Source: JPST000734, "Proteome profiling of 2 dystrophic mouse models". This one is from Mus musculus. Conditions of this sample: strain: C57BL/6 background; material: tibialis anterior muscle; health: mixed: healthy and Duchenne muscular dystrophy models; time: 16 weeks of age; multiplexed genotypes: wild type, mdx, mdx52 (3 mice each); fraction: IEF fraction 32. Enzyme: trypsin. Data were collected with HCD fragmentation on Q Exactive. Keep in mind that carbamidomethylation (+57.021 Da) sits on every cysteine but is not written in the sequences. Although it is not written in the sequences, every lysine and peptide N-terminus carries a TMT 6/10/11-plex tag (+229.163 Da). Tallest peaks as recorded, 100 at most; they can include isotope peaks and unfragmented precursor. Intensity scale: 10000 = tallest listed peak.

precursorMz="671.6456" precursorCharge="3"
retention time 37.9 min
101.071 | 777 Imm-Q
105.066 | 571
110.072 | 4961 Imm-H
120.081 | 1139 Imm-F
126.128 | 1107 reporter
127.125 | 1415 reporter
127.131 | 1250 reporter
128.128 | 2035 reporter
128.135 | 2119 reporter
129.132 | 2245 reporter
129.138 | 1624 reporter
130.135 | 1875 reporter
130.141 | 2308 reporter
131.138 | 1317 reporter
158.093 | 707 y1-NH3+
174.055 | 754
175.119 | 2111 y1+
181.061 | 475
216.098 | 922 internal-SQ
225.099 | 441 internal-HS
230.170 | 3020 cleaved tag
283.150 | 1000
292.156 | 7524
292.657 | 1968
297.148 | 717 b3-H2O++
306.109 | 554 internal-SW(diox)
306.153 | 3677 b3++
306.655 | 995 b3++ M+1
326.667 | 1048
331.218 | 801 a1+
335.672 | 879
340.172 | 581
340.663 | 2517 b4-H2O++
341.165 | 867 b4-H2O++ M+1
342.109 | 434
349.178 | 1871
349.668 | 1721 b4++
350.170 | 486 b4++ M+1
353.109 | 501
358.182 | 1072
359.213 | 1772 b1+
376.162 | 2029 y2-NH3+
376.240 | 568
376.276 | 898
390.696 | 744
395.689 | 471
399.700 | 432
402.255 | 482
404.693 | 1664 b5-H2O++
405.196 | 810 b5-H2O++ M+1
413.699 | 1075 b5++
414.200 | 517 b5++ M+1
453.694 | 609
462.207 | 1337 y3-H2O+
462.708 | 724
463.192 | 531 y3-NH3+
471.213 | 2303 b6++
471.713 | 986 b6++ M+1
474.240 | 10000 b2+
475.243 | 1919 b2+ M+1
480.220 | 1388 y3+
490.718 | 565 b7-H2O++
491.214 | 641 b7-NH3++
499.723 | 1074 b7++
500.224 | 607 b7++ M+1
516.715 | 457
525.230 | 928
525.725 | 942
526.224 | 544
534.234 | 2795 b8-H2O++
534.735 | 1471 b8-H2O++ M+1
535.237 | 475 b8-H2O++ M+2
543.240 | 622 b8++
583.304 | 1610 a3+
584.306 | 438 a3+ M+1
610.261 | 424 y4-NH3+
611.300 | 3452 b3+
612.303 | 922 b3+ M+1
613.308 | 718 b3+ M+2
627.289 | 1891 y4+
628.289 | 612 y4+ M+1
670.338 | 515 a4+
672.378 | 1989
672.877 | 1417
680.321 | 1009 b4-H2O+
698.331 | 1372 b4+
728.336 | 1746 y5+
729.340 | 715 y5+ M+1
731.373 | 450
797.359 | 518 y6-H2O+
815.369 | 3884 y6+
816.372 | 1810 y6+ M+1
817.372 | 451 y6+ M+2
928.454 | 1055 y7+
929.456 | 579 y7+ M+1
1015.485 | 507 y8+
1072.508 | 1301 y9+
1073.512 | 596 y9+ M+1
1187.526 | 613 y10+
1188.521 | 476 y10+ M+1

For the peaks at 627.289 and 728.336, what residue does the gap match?
The separation is 101.047, consistent with threonine (T) at residue mass 101.048.

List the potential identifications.
EDHSQDGSLSTFSW(diox)R 0.90

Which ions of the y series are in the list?
y1, y3, y4, y5, y6, y7, y8, y9 and y10.

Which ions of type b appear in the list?
b1, b2, b3, b4, b5, b6, b7 and b8.

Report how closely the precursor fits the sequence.
With a calculated m/z of 671.6431, the error comes to +3.7 ppm.

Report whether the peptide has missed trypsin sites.
There are none.